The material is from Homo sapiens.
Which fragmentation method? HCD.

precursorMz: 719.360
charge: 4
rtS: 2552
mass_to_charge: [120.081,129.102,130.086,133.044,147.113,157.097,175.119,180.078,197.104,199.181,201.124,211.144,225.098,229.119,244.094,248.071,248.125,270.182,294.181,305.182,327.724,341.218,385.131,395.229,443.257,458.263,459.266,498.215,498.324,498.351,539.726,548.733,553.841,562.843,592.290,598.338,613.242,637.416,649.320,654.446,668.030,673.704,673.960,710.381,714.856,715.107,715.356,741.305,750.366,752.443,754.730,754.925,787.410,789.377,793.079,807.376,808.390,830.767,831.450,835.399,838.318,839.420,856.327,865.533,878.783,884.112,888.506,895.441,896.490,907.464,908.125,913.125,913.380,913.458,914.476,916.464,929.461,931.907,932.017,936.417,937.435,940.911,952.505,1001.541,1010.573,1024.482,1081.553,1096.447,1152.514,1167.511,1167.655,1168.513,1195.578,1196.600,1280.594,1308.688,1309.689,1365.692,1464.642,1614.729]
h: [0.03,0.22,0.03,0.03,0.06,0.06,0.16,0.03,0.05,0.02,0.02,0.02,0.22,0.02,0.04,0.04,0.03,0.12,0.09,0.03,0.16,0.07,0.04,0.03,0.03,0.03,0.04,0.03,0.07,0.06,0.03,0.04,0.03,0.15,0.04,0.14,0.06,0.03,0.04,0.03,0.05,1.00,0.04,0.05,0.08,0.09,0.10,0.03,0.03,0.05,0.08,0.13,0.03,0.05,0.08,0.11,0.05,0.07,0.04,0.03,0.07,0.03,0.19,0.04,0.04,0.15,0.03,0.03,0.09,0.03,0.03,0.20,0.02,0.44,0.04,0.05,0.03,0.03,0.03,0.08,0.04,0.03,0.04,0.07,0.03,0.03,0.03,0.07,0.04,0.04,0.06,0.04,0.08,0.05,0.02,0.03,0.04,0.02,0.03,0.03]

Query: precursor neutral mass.
The neutral mass is 2873.411 Da, from (m/z − 1.00728) × 4.

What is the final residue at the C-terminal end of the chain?
It is arginine (R).

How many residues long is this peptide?
Its length is 24 residues.

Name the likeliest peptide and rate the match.
HSC[+57.0215]LDQDPEQRPTADELLDRPLLR (confidence 0.99)

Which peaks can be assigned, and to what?
673.704: y17^3; 913.458: y23^3+i; 225.098: b2; 913.125: y23^3; 856.327: b7; 175.119: y1; 327.724: y5^2; 562.843: y9^2; 884.112: y22^3; 598.338: y15^3; 754.925: y13^2; 715.356: precursor-NH3^4+i; 715.107: precursor-NH3^4; 714.856: precursor-H2O^4; 754.730: y19^3; 793.079: y20^3; 1001.541: y17-NH3^2; 830.767: y21^3; 838.318: b7-H2O; 498.324: y8^2; 613.242: b5; 752.443: y6-NH3; 197.104: a2; 385.131: b3; 865.533: y7-NH3; 248.071: int SC[+57.0215]; 244.094: int DQ; 553.841: y9-H2O^2; 498.215: b4; 888.506: y15-NH3^2; 637.416: y5-NH3; 741.305: b6; 133.044: imm C(cam); 654.446: y5; 201.124: int LD-CO; 211.144: int PL; 229.119: int LD
Further peaks fit a co-eluting peptide: KLNELESDLTFK [z=2] - 147.113: y1; 294.181: y2; 395.229: y3; 839.420: y7; 929.461: b8; 952.505: y8; 1195.578: y10